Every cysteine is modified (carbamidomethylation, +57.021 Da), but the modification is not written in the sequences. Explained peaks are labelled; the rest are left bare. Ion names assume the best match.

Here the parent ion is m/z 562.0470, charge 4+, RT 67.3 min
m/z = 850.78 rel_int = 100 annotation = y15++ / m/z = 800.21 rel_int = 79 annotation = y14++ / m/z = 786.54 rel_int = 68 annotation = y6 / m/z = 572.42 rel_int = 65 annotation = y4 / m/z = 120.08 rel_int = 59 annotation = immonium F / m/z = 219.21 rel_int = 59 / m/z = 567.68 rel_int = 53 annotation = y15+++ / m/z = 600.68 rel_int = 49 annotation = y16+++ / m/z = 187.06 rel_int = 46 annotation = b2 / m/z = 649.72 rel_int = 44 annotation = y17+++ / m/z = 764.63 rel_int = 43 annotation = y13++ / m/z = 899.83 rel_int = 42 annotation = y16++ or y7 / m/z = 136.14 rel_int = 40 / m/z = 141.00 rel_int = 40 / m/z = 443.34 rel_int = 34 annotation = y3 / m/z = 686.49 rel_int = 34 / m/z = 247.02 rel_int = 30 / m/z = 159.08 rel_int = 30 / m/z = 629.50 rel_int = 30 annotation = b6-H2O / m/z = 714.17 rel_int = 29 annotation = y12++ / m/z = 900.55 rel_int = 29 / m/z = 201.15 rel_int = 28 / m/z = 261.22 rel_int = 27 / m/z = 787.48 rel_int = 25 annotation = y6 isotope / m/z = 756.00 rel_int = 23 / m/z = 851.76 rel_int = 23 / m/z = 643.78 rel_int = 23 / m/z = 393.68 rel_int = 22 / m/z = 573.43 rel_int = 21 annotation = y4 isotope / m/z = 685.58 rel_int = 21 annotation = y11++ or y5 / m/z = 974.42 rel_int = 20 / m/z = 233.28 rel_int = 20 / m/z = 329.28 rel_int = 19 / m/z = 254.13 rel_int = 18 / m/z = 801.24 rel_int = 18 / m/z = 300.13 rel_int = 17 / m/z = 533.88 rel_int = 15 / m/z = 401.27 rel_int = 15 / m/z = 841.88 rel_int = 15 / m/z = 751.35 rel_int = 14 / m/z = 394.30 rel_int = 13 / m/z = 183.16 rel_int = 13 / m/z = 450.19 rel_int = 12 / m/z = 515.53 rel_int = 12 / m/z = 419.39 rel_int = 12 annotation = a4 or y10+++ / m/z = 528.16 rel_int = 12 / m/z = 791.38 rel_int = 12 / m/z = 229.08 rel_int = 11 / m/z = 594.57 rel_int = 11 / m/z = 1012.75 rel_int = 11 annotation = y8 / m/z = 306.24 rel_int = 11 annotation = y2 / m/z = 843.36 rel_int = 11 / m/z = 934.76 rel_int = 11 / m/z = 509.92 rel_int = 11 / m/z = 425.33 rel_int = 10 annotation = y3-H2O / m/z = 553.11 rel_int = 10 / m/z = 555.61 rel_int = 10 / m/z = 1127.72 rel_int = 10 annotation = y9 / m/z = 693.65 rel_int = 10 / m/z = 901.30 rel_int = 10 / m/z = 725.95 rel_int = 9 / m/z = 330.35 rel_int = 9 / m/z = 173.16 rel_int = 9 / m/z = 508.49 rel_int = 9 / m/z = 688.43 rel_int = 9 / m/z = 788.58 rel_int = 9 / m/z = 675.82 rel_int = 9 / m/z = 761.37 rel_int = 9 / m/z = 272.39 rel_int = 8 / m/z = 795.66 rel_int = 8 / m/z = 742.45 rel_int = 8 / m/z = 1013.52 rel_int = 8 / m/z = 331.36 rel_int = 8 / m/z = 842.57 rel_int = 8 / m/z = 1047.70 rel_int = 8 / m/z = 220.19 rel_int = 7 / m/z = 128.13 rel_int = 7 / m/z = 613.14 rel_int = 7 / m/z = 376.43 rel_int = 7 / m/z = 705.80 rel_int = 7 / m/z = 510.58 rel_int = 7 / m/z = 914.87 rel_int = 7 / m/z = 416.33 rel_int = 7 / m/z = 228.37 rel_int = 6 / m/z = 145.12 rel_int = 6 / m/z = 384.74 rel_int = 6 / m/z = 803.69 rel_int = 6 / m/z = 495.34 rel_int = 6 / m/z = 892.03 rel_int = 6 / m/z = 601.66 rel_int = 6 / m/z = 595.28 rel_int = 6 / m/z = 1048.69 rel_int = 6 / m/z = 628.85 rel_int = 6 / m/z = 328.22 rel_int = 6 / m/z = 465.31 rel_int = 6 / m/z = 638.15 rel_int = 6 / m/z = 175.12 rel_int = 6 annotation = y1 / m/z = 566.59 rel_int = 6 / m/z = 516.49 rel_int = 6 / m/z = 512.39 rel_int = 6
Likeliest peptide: ADIFVTATGNKDIITIEHMR
Probability correct: 0.99
Bond coverage: 14 of 19 | Protein match: Adenosylhomocysteinase (ahcY, A9VYP7) | Protein positions: 307-326 | Protein's organism: Methylorubrum extorquens

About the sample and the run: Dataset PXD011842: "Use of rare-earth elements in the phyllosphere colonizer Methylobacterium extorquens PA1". Derived from Methylorubrum extorquens PA1. Recorded for this sample: strain: PA1; material: bacterial cells. The peptides result from digestion with trypsin. The peptide ions were fragmented by HCD; the mass spectrometer was Orbitrap Fusion. Fragment masses are of low resolution, good to about 0.5 m/z.